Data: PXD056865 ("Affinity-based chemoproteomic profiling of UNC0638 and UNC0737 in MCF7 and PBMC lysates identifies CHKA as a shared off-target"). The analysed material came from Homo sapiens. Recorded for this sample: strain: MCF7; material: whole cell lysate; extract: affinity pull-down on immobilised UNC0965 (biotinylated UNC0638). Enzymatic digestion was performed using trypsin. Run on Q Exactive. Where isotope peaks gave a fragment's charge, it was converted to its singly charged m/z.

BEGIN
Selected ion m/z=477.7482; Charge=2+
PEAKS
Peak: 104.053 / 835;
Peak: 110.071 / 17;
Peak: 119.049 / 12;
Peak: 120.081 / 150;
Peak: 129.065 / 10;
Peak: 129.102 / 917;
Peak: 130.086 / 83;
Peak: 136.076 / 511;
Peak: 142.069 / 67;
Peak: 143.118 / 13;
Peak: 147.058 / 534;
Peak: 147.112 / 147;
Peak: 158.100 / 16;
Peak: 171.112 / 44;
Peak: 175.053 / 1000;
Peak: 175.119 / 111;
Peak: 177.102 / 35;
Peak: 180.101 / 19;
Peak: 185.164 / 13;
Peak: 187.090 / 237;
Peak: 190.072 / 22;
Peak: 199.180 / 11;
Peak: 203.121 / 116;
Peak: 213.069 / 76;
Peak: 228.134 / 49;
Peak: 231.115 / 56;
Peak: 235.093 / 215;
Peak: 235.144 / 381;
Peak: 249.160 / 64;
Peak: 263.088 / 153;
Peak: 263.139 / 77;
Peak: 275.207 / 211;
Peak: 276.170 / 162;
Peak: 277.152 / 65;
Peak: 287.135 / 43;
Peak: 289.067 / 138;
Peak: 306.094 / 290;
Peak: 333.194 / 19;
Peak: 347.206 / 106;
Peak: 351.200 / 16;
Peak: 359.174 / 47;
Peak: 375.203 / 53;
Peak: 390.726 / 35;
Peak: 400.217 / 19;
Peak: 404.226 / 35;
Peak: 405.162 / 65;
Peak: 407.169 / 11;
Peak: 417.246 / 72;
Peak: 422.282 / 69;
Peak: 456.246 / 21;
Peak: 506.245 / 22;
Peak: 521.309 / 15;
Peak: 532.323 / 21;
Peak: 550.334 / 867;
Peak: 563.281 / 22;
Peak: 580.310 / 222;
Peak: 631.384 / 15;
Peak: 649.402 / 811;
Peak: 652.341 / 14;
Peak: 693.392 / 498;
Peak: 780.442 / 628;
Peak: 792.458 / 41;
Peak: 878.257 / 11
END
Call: (+43.01)-MMVAGFKK
Est. probability: 85%
Close rivals: another sequence or form (15%)
Modified residues: carbamylation on the N-terminus | Formula: C42H71N11O10S2 | Source protein: Heterogeneous nuclear ribonucleoprotein U (HNRNPU, Q00839) | Residues: 537-544 | Organism: Homo sapiens | Measured neutral mass: 953.482 Da
Peak annotations: 147.112 = y1 | 275.207 = y2 | 550.334 = y5 | 649.402 = y6 | 780.442 = y7 | 390.726 = y7^2 | 175.053 = b1 | 306.094 = b2 | 405.162 = b3 | 129.102 = y1-H2O | 130.086 = y1-NH3 | 147.058 = a1 | 129.065 = int. AG | 143.118 = int. VA-CO | 171.112 = int. VA | 203.121 = int. MV-CO | 228.134 = int. VAG | 231.115 = int. MV | 276.170 = int. FK | 333.194 = int. GFK | 359.174 = int. MVAG | 375.203 = int. VAGF | 404.226 = int. AGFK | 104.053 = imm. M | 120.081 = imm. F